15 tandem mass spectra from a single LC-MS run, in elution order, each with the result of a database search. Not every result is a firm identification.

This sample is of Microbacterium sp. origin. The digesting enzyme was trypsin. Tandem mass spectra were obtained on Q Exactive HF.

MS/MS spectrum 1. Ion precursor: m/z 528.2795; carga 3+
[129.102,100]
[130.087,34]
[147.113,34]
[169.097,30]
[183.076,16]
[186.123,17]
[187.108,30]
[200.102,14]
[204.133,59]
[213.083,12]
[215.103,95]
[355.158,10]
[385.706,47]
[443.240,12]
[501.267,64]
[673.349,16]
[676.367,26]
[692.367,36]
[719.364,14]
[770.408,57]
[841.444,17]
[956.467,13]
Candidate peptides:
#1 AQGGRVEEREGPLGK - 90%
Peak annotations: 129.102 y1-H2O | 130.087 y1-NH3 | 147.113 y1 | 183.076 b2-NH3 | 186.123 y2-H2O | 187.108 y2-NH3 | 200.102 b2 | 204.133 y2 | 443.240 y8 2+ | 692.367 y13 2+

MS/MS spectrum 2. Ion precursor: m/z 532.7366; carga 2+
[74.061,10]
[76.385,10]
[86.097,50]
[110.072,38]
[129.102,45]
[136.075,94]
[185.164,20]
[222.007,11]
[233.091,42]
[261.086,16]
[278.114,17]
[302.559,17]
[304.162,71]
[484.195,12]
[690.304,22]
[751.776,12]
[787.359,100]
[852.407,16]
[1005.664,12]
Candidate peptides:
#1 YNPGDVDER - 90%
Peak annotations: 136.075 imm Y | 261.086 b2-NH3 | 278.114 b2 | 304.162 y2 | 690.304 y6 | 787.359 y7

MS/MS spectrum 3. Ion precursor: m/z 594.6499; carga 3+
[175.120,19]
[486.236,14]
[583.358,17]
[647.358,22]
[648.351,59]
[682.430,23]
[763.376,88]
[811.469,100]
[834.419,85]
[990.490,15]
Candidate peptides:
#1 LRELAVEHADAAMLSR - 90%
Peak annotations: 175.120 y1 | 486.236 y9 2+ | 583.358 b5 | 648.351 y6 | 682.430 b6 | 763.376 y7 | 811.469 b7 | 834.419 y8

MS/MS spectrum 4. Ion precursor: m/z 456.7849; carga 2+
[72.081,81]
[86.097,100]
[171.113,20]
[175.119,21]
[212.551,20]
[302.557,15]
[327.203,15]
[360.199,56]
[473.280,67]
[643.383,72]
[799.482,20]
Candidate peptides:
#1 LGVGIIGAGR - 99%
Peak annotations: 72.081 imm V | 86.097 imm L/I | 171.113 b2 | 175.119 y1 | 327.203 b4 | 360.199 y4 | 473.280 y5 | 643.383 y7 | 799.482 y9

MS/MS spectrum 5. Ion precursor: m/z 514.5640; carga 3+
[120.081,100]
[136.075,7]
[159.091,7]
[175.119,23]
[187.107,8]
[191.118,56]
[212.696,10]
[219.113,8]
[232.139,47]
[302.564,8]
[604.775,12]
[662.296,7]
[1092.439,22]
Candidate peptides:
#1 AFDGEWADRFDGR - 90%
Peak annotations: 120.081 imm F | 159.091 imm W | 175.119 y1 | 191.118 a2 | 219.113 b2 | 232.139 y2 | 604.775 y10 2+ | 662.296 y11 2+

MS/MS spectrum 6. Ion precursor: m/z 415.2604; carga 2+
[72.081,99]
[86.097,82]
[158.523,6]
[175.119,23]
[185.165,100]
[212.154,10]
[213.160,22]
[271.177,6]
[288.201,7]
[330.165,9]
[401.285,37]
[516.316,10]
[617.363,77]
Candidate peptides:
#1 VLTDLLR - 99%
Peak annotations: 72.081 imm V | 86.097 imm L/I | 175.119 y1 | 185.165 a2 | 213.160 b2 | 271.177 y2-NH3 | 288.201 y2 | 330.165 internal LTD | 401.285 y3 | 516.316 y4 | 617.363 y5

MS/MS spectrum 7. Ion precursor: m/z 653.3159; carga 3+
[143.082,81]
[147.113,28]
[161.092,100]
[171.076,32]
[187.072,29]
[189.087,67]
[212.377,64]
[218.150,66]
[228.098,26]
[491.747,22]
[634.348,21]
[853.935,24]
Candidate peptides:
#1 STGEVM(+15.99)GIDRDFPTAFAK - 30%
#2 STGEVM(+15.99)GLDRDFPTAFAK - 30%
#3 another sequence or form - 40%
Peak annotations (best match): 147.113 y1 | 161.092 a2 | 171.076 b2-H2O | 187.072 internal GE | 189.087 b2 | 218.150 y2 | 228.098 b3-H2O | 634.348 y6

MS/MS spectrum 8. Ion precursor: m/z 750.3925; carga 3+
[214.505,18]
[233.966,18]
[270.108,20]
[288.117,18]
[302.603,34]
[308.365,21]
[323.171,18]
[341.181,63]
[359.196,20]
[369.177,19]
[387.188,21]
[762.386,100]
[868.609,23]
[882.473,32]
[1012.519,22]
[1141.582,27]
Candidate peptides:
#1 ETGVVPAVNQIELHPAYQQR - 90%
Peak annotations: 270.108 b3-H2O | 288.117 b3 | 369.177 b4-H2O | 387.188 b4 | 762.386 y6 | 882.473 y15 2+ | 1012.519 y8 | 1141.582 y9

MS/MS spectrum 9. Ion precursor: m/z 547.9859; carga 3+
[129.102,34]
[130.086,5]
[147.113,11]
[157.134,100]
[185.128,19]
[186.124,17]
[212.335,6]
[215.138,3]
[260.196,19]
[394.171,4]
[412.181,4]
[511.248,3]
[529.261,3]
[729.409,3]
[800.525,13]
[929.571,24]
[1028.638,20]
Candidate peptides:
#1 ALEDGKVESLNLIIK - 90%
Peak annotations: 129.102 y1-H2O | 130.086 y1-NH3 | 147.113 y1 | 157.134 a2 | 185.128 b2 | 186.124 internal GK | 260.196 y2 | 729.409 y13 2+ | 800.525 y7 | 929.571 y8 | 1028.638 y9

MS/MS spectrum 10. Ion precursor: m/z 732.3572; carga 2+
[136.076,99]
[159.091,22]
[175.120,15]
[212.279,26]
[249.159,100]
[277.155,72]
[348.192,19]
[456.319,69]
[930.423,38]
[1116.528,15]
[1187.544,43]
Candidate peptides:
#1 LYAWDDEDPVLK - 90%
Peak annotations: 136.076 imm Y | 159.091 imm W | 249.159 a2 | 277.155 b2 | 348.192 b3 | 456.319 y4 | 1116.528 y9 | 1187.544 y10

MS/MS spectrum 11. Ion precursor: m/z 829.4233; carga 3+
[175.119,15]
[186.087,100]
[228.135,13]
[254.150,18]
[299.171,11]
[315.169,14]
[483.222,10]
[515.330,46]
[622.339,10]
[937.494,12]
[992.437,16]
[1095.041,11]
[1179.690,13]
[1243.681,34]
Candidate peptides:
#1 ANINSLLDSAEDPQKM(+15.99)IDQLVR - 60%
#2 another sequence or form - 40%
Peak annotations: 175.119 y1 | 186.087 b2 | 228.135 internal NI | 299.171 b3 | 315.169 internal INS | 483.222 b5-NH3 | 515.330 y4 | 622.339 y10 2+ | 1179.690 y10-CH4SO | 1243.681 y10

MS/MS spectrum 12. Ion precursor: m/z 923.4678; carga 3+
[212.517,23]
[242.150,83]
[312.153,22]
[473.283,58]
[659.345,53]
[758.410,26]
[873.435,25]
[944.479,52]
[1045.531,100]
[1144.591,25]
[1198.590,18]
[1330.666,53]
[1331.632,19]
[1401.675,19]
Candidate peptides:
#1 AVAMGQAPDVVKEAAGEVTADVADGGLAR - 90%
Peak annotations: 242.150 b3 | 312.153 internal PDV | 473.283 y5 | 659.345 y7 | 758.410 y8 | 873.435 y9 | 944.479 y10 | 1045.531 y11 | 1144.591 y12 | 1198.590 y25 2+ | 1330.666 y14 | 1401.675 y15

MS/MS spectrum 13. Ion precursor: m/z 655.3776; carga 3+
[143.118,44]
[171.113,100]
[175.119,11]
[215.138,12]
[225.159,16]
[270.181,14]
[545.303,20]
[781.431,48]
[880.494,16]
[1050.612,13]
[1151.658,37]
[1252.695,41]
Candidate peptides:
#1 VAVETLVTTGLVHVAGEIR - 99%
Peak annotations: 143.118 a2 | 171.113 b2 | 175.119 y1 | 215.138 internal TL | 270.181 b3 | 545.303 y5 | 781.431 y7 | 880.494 y8 | 1050.612 y10 | 1151.658 y11 | 1252.695 y12

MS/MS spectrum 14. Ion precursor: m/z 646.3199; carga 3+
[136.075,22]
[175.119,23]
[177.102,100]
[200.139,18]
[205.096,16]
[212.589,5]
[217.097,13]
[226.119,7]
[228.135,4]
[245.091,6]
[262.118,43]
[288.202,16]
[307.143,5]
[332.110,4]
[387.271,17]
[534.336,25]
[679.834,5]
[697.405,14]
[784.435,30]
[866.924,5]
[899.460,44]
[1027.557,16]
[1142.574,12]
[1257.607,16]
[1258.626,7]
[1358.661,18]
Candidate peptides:
#1 GFFNLTDDKDSYFVLR - 99%
Peak annotations: 136.075 imm Y | 175.119 y1 | 177.102 a2 | 200.139 internal NL-CO | 205.096 b2 | 228.135 internal NL | 262.118 internal FN | 288.202 y2 | 332.110 internal TDD | 387.271 y3 | 534.336 y4 | 679.834 y11 2+ | 697.405 y5 | 784.435 y6 | 866.924 y14 2+ | 899.460 y7 | 1027.557 y8 | 1142.574 y9 | 1257.607 y10 | 1358.661 y11

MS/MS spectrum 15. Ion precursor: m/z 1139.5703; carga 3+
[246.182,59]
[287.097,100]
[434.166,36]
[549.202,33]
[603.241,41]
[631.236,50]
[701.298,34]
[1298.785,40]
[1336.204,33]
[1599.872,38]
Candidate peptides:
#1 DNGFDVVGEAGDGETAVALATELRPDLVIMDVK - 60%
#2 another sequence or form - 40%
Peak annotations: 246.182 y2 | 287.097 b3 | 434.166 b4 | 631.236 b6-NH3 | 1599.872 y14